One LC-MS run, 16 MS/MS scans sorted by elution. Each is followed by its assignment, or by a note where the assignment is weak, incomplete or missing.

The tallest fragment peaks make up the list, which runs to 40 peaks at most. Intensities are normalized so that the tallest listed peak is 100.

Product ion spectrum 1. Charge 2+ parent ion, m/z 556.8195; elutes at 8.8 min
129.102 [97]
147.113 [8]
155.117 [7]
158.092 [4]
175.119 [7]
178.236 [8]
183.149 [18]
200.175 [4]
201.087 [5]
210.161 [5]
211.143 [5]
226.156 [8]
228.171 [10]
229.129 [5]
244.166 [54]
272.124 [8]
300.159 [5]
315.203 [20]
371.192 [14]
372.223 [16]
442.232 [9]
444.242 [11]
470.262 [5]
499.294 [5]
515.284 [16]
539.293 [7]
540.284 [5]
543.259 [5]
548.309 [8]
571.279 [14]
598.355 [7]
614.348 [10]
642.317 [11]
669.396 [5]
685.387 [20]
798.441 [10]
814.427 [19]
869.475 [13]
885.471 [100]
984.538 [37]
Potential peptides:
1) KVQLDVDAPK [confident, 99%]
Calculated mass: 1111.6237 Da
Error: +0.6 ppm
Measured neutral mass: 1111.624 Da
Annotated peaks:
m/z 129.102: y1-H2O
m/z 147.113: y1
m/z 200.175: a2
m/z 210.161: b2-H2O
m/z 211.143: b2-NH3
m/z 226.156: y2-H2O
m/z 228.171: b2
m/z 244.166: y2
m/z 315.203: y3
m/z 548.309: precursor-NH3++
m/z 798.441: b7
m/z 869.475: b8
m/z 885.471: y8
m/z 984.538: y9

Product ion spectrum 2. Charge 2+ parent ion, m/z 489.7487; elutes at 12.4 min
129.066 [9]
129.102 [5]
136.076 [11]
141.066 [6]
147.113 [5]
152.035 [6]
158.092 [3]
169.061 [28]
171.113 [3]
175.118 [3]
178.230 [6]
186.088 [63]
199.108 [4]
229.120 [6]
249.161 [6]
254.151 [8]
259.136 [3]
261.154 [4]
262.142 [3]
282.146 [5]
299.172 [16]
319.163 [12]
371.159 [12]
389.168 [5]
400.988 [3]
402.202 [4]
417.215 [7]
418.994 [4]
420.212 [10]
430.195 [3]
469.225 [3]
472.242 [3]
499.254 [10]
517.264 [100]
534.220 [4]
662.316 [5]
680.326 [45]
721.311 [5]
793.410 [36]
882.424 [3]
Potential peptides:
1) GQLYPTGDK [possible, 50%]
2) GQIYPTGDK [possible, 45%]
Measured neutral mass: 977.483 Da
Annotated peaks (first sequence):
m/z 129.102: y1-H2O
m/z 136.076: imm. Y
m/z 147.113: y1
m/z 158.092: a2
m/z 169.061: b2-NH3
m/z 171.113: int(PT-CO)
m/z 186.088: b2
m/z 199.108: int(PT)
m/z 259.136: y5++
m/z 262.142: y2
m/z 282.146: b3-NH3
m/z 299.172: b3
m/z 319.163: y3
m/z 371.159: int(PTGD)
m/z 402.202: y4-H2O
m/z 420.212: y4
m/z 499.254: y5-H2O
m/z 517.264: y5
m/z 662.316: y6-H2O
m/z 680.326: y6
m/z 793.410: y7

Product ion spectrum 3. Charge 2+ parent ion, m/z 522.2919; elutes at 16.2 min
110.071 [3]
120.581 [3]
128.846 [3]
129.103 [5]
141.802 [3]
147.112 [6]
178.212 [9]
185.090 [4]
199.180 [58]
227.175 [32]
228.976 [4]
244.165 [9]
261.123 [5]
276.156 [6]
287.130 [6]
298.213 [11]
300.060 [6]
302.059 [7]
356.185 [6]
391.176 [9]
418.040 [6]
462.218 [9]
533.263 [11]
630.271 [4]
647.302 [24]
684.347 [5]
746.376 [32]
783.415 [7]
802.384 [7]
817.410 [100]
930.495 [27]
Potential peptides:
1) ILAVNAADEK [confident, 99%]
Calculated mass: 1042.5659 Da
Error: +3.2 ppm
Measured neutral mass: 1042.569 Da
Annotated peaks:
m/z 129.103: y1-H2O
m/z 147.112: y1
m/z 199.180: a2
m/z 227.175: b2
m/z 276.156: y2
m/z 298.213: b3
m/z 391.176: y3
m/z 462.218: y4
m/z 533.263: y5
m/z 630.271: y6-NH3
m/z 647.302: y6
m/z 746.376: y7
m/z 817.410: y8
m/z 930.495: y9

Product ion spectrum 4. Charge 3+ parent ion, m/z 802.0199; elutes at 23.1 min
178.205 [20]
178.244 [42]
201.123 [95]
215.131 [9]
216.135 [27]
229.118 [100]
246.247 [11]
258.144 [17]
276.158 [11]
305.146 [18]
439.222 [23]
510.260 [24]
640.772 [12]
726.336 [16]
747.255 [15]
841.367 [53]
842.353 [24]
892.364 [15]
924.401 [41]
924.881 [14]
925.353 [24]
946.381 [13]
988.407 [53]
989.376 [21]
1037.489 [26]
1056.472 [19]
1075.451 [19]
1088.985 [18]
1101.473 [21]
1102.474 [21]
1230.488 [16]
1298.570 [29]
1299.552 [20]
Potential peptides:
1) VELSKPEEM(ox)DELM(ox)DSEAYEK [probable, 90%]
Calculated mass: 2403.0345 Da
Error: +1.4 ppm
Measured neutral mass: 2403.038 Da
Annotated peaks:
m/z 201.123: a2
m/z 216.135: int(SK)
m/z 229.118: b2
m/z 258.144: y2-H2O
m/z 276.158: y2
m/z 439.222: y3
m/z 510.260: y4
m/z 726.336: y6
m/z 747.255: int(PEEM(ox)DE)
m/z 841.367: y7
m/z 924.401: y8-CH4SO
m/z 988.407: y8
m/z 1037.489: y9-CH4SO

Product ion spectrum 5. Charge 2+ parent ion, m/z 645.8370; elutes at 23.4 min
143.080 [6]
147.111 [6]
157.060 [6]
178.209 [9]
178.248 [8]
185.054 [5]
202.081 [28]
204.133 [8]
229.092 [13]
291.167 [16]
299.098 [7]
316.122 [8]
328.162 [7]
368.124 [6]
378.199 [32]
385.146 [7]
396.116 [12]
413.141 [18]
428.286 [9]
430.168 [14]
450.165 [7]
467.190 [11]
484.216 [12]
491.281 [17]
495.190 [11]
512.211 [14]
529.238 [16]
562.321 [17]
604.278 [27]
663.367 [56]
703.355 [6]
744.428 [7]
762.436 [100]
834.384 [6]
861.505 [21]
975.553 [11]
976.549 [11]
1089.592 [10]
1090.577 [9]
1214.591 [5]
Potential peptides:
1) SNNNVVTALSSGK [confident, 99%]
Calculated mass: 1289.6575 Da
Error: +1.5 ppm
Measured neutral mass: 1289.659 Da
Annotated peaks:
m/z 147.111: y1
m/z 185.054: b2-NH3
m/z 202.081: b2
m/z 204.133: y2
m/z 229.092: int(NN)
m/z 291.167: y3
m/z 299.098: b3-NH3
m/z 316.122: b3
m/z 328.162: int(NNV)
m/z 378.199: y4
m/z 413.141: b4-NH3
m/z 430.168: b4
m/z 491.281: y5
m/z 512.211: b5-NH3
m/z 529.238: b5
m/z 562.321: y6
m/z 663.367: y7
m/z 744.428: y8-H2O
m/z 762.436: y8
m/z 861.505: y9
m/z 975.553: y10
m/z 976.549: y10 13C
m/z 1089.592: y11

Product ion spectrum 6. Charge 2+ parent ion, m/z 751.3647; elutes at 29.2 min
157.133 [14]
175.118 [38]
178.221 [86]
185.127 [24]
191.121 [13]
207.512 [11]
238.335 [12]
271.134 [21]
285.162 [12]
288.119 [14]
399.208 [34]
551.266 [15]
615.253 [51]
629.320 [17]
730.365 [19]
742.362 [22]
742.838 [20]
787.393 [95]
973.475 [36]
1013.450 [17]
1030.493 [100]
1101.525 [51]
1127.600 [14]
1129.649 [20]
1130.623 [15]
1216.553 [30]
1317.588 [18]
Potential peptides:
1) LATDAGWGTMVSHR [confident, 99%]
Calculated mass: 1500.7143 Da
Error: +0.3 ppm
Measured neutral mass: 1500.715 Da
Annotated peaks:
m/z 157.133: a2
m/z 175.118: y1
m/z 185.127: b2
m/z 288.119: int(ATD)
m/z 399.208: y3
m/z 551.266: y10++
m/z 629.320: y5
m/z 730.365: y6
m/z 742.362: precursor-H2O++
m/z 742.838: precursor-NH3++
m/z 787.393: y7
m/z 973.475: y8
m/z 1013.450: y9-NH3
m/z 1030.493: y9
m/z 1101.525: y10
m/z 1216.553: y11
m/z 1317.588: y12

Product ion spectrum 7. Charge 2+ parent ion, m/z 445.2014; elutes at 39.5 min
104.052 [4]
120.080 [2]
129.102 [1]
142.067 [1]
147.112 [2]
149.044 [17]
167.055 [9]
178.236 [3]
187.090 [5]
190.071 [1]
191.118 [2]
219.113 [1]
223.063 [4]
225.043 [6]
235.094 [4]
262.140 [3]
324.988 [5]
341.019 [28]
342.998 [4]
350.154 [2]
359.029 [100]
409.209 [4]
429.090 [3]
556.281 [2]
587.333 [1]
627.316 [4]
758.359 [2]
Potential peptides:
1) MMAFFDK [probable, 90%]
Calculated mass: 888.3874 Da
Error: +1.0 ppm
Measured neutral mass: 888.388 Da
Annotated peaks:
m/z 104.052: imm. M
m/z 120.080: imm. F
m/z 129.102: y1-H2O
m/z 147.112: y1
m/z 235.094: a2
m/z 262.140: y2
m/z 409.209: y3
m/z 556.281: y4
m/z 627.316: y5
m/z 758.359: y6

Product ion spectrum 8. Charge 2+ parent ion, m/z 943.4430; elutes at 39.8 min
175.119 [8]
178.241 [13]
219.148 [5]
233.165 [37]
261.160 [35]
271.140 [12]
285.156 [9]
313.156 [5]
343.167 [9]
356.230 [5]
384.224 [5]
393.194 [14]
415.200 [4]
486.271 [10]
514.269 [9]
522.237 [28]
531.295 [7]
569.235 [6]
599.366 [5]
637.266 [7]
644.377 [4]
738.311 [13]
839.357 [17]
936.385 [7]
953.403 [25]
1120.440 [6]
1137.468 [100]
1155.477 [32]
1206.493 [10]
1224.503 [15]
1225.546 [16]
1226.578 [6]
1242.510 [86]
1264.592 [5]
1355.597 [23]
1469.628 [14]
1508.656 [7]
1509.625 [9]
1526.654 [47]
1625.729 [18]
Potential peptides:
1) LFVGNLSW(ox)NTTDESMR [confident, 99%]
Calculated mass: 1884.8676 Da
Error: +2.0 ppm
Measured neutral mass: 1884.871 Da
Annotated peaks:
m/z 175.119: y1
m/z 233.165: a2
m/z 261.160: b2
m/z 271.140: int(VGN)
m/z 285.156: int(GNL)
m/z 384.224: int(VGNL)
m/z 393.194: y3
m/z 514.269: b5-NH3
m/z 522.237: y4
m/z 531.295: b5
m/z 569.235: y9-H2O++
m/z 637.266: y5
m/z 644.377: b6
m/z 738.311: y6
m/z 839.357: y7
m/z 936.385: y8-NH3
m/z 953.403: y8
m/z 1137.468: y9-H2O
m/z 1155.477: y9
m/z 1224.503: y10-H2O
m/z 1242.510: y10
m/z 1355.597: y11
m/z 1469.628: y12
m/z 1508.656: y13-H2O
m/z 1509.625: y13-NH3
m/z 1526.654: y13
m/z 1625.729: y14

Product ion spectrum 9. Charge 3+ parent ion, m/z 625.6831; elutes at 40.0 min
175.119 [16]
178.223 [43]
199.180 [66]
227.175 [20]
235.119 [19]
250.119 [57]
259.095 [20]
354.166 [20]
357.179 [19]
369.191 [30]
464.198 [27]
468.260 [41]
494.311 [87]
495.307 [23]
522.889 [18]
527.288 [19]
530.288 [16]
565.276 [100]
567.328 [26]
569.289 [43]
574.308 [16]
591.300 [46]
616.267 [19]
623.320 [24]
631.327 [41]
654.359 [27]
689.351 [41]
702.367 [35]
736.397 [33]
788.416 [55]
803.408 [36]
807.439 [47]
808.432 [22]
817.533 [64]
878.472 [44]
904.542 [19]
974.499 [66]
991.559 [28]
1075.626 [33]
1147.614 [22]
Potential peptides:
1) ILSDVNSAGNSPLLPHLK [probable, 90%]
Calculated mass: 1874.0262 Da
Error: +0.7 ppm
Measured neutral mass: 1874.027 Da
Annotated peaks:
m/z 199.180: a2
m/z 227.175: b2
m/z 494.311: y4
m/z 808.432: b16++
m/z 817.533: y7
m/z 1075.626: y10

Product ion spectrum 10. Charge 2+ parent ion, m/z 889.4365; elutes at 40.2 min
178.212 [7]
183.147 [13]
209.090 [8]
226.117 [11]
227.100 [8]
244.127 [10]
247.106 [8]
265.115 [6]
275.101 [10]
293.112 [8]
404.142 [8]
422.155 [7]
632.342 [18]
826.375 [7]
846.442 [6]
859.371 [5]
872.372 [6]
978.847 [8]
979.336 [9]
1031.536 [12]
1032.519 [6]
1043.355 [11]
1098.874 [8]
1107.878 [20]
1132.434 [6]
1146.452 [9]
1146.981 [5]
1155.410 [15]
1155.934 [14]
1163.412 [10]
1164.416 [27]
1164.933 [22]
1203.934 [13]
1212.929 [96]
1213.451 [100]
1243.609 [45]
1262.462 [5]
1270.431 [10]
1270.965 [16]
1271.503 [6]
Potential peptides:
1) EYELPDGQTITVGAER [probable, 90%]
Calculated mass: 1776.8530 Da
Error: +3.1 ppm
Measured neutral mass: 1776.858 Da
Annotated peaks:
m/z 265.115: a2
m/z 275.101: b2-H2O
m/z 293.112: b2
m/z 404.142: b3-H2O
m/z 422.155: b3
m/z 632.342: y6
m/z 1031.536: y10
m/z 1243.609: y12

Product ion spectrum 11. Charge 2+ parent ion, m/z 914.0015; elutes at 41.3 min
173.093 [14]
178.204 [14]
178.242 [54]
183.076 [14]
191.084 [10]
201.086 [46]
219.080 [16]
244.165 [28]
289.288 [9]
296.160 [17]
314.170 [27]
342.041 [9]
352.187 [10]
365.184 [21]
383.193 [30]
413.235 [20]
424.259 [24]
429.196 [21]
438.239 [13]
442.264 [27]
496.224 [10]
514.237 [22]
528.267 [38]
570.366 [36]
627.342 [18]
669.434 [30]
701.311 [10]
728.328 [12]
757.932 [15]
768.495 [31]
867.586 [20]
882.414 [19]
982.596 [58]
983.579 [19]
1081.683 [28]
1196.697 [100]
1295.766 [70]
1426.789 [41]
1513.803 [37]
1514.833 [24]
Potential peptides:
1) EALSMVDVDVVVKPTPK [confident, 99%]
Calculated mass: 1825.9859 Da
Error: +1.4 ppm
Measured neutral mass: 1825.988 Da
Annotated peaks:
m/z 173.093: a2
m/z 183.076: b2-H2O
m/z 191.084: int(SM-CO)
m/z 201.086: b2
m/z 219.080: int(SM)
m/z 244.165: y2
m/z 296.160: b3-H2O
m/z 314.170: b3
m/z 383.193: b4-H2O
m/z 413.235: int(VDVV)
m/z 424.259: y4-H2O
m/z 429.196: int(VDVD)
m/z 442.264: y4
m/z 514.237: b5-H2O
m/z 570.366: y5
m/z 669.434: y6
m/z 728.328: b7-H2O
m/z 768.495: y7
m/z 982.596: y9
m/z 1081.683: y10
m/z 1196.697: y11
m/z 1295.766: y12
m/z 1426.789: y13
m/z 1513.803: y14

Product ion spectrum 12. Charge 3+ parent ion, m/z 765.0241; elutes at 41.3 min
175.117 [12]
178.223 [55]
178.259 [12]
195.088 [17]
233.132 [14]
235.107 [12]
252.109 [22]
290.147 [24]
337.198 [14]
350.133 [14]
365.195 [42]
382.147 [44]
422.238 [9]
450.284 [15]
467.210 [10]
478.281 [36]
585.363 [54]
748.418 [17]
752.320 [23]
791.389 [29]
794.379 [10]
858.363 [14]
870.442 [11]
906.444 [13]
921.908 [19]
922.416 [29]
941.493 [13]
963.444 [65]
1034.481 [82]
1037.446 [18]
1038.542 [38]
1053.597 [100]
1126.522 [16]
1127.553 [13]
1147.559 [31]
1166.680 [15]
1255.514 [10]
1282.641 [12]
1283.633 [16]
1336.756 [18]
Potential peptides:
1) ANSGHPGMPMGM(ox)APAAYTLFQK [possible, 50%]
2) ANSGHPGMPM(ox)GMAPAAYTLFQK [unlikely, 10%]
Measured neutral mass: 2292.050 Da
Annotated peaks (first sequence):
m/z 422.238: y3
m/z 752.320: b8
m/z 941.493: y8
m/z 1037.446: b11
m/z 1038.542: y9
m/z 1255.514: b13

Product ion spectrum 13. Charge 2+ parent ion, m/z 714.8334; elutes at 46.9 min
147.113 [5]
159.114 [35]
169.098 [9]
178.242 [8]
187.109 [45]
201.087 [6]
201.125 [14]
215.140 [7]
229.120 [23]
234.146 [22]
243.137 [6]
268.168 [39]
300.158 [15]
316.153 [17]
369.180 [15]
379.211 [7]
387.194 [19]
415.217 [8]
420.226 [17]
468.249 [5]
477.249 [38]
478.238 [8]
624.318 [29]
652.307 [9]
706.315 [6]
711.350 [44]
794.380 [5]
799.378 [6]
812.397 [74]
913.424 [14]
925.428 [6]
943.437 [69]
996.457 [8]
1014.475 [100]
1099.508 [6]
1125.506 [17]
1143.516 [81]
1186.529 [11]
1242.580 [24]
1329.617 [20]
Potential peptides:
1) IESWNFSADGFR [probable, 90%]
Calculated mass: 1427.6470 Da
Error: +3.7 ppm
Measured neutral mass: 1427.652 Da
Annotated peaks:
m/z 215.140: a2
m/z 243.137: b2
m/z 379.211: y3
m/z 652.307: y6
m/z 706.315: precursor-NH3++
m/z 799.378: y7
m/z 913.424: y8
m/z 1099.508: y9
m/z 1186.529: y10

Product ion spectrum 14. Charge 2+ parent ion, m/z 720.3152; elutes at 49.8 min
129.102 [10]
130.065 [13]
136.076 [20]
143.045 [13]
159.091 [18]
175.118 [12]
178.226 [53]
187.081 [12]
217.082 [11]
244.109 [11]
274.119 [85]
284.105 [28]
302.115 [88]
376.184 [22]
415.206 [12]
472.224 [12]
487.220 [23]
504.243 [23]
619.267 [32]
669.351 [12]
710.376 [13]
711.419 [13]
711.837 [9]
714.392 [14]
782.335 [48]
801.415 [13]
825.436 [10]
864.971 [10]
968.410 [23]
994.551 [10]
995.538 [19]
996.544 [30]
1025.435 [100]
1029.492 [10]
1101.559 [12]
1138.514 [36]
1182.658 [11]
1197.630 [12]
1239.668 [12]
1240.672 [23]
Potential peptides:
1) DWLGWYDQGDGK [confident, 99%]
Calculated mass: 1438.6153 Da
Error: +0.3 ppm
Measured neutral mass: 1438.616 Da
Annotated peaks:
m/z 129.102: y1-H2O
m/z 136.076: imm. Y
m/z 159.091: imm. W
m/z 244.109: int(GW)
m/z 274.119: a2
m/z 284.105: b2-H2O
m/z 302.115: b2
m/z 376.184: y4
m/z 472.224: b4
m/z 487.220: y5-NH3
m/z 504.243: y5
m/z 619.267: y6
m/z 782.335: y7
m/z 968.410: y8
m/z 1025.435: y9
m/z 1138.514: y10

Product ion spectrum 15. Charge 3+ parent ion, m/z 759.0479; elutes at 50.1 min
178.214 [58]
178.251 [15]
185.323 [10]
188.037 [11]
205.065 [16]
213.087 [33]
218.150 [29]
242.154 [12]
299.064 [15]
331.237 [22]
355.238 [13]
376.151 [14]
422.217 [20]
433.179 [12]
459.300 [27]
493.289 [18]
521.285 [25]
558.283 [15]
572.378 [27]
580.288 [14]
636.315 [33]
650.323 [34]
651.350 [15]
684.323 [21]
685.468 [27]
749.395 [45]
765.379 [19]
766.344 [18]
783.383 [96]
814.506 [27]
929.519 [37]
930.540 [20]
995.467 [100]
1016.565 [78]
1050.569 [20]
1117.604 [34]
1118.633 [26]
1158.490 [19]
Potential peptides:
1) VANHVDFPDYTSDELLQIAK [confident, 99%]
Calculated mass: 2274.1168 Da
Error: +2.2 ppm
Measured neutral mass: 2274.122 Da
Annotated peaks:
m/z 213.087: int(PD)
m/z 218.150: y2
m/z 331.237: y3
m/z 355.238: int(LLQ)
m/z 376.151: int(PDY)
m/z 422.217: b4
m/z 459.300: y4
m/z 493.289: a5
m/z 521.285: b5
m/z 572.378: y5
m/z 636.315: b6
m/z 685.468: y6
m/z 765.379: b7-H2O
m/z 766.344: b7-NH3
m/z 783.383: b7
m/z 814.506: y7
m/z 929.519: y8
m/z 995.467: b9
m/z 1016.565: y9
m/z 1117.604: y10

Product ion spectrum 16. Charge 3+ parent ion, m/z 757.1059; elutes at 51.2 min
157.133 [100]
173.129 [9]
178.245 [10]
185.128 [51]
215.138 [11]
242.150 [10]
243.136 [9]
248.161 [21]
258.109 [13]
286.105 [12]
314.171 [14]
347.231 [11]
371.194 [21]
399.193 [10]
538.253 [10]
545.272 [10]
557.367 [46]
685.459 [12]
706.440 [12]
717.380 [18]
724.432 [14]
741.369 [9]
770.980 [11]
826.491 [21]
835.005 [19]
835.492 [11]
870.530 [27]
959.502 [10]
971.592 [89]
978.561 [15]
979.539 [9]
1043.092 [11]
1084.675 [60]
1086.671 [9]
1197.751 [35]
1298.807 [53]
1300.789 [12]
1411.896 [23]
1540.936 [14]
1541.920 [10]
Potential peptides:
1) ALESSIQELTLITGQKPIVTK [confident, 99%]
Calculated mass: 2268.2941 Da
Error: +0.8 ppm
Measured neutral mass: 2268.296 Da
Annotated peaks:
m/z 157.133: a2
m/z 185.128: b2
m/z 215.138: int(LT)
m/z 242.150: int(IQ)
m/z 243.136: int(LE)
m/z 248.161: y2
m/z 258.109: int(QE)
m/z 314.171: b3
m/z 347.231: y3
m/z 371.194: int(IQE)
m/z 557.367: y5
m/z 685.459: y6
m/z 706.440: y13++
m/z 770.980: y14++
m/z 826.491: y15-NH3++
m/z 835.005: y15++
m/z 870.530: y8
m/z 971.592: y9
m/z 978.561: y18++
m/z 1043.092: y19++
m/z 1084.675: y10
m/z 1197.751: y11
m/z 1298.807: y12
m/z 1411.896: y13
m/z 1540.936: y14

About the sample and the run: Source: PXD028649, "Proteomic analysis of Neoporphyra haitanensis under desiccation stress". Sample organism: Pyropia haitanensis. For digestion, trypsin was used. Instrument: Orbitrap Fusion Lumos (fragmentation by HCD).